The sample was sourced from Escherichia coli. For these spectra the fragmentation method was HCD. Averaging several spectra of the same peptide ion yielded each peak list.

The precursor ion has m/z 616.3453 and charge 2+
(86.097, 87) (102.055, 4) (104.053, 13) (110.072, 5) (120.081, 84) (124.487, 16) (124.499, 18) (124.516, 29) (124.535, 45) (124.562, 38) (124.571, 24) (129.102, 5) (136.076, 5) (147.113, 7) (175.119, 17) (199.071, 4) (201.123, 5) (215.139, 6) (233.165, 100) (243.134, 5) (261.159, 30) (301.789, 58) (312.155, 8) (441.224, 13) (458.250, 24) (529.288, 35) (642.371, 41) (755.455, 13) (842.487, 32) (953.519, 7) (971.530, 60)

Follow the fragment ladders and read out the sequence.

The uncharged mass of the precursor at m/z 616.3453 (2+) is 1230.676 Da.

y ions in order from the C-terminus, measured from water plus a proton (19.018):
y1 175.119: +156.101 = R
y3 458.250: +283.131 = a gap that could be P + W
y4 529.288: +71.038 = A
y5 642.371: +113.083 = L/I
y6 755.455: +113.084 = L/I
y7 842.487: +87.032 = S
y8 971.530: +129.043 = E
Step from the final y ion to the whole peptide (MH+): 260.15 = a gap that could be F + L/I

Result: [260.15 Da]ESLLA[283.131 Da]R, incomplete where a mass is shown. L is written for L/I.

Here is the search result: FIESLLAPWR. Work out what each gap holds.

260.15: FI, 260.152 by calculation
283.131: PW, 283.132 by calculation
The peptide's calculated mass is 1230.676 Da.

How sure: near certain, 99%
Peak identities: 175.12 (y(1)), 458.25 (y(3)), 529.29 (y(4)), 642.37 (y(5)), 755.46 (y(6)), 842.49 (y(7)), 971.53 (y(8)), 261.16 (b(2)), 441.22 (y(3)-NH3), 953.52 (y(8)-H2O), 233.17 (a(2)), 201.12 (int(SL)), 215.14 (int(IE-CO)), 243.13 (int(IE)), 86.10 (imm. L/I), 102.06 (imm. E), 120.08 (imm. F)